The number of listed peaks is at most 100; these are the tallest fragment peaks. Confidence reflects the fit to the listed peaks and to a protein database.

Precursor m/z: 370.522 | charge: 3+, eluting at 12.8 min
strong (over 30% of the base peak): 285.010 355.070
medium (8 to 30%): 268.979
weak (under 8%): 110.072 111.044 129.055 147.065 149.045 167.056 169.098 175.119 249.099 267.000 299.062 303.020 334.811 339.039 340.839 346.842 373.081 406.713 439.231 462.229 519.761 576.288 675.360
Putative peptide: APEHVHTYR, 0.90
Monoisotopic mass: 1108.5414 Da | Matched intensity: 8% | Backbone bonds with an ion: 7 of 8 | Protein match: DNA 3'-5' helicase XPB (XPB, O53873) | Protein's organism: Mycobacterium tuberculosis | Measured neutral mass: 1108.544 Da
Annotation: 110.072: imm. H, 169.098: b2, 175.119: y1, 346.842: y8+++, 406.713: y6++, 439.231: y3, 462.229: y7-H2O++, 519.761: y8++, 576.288: y4, 675.360: y5

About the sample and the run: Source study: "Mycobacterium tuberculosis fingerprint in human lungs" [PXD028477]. The study covers Homo sapiens and Mycobacterium tuberculosis H37Rv. Conditions of this sample: material: exhaled breath condensate; extract: total protein, trypsin digest. Digestion: trypsin. Spectra were acquired on Q Exactive HF-X.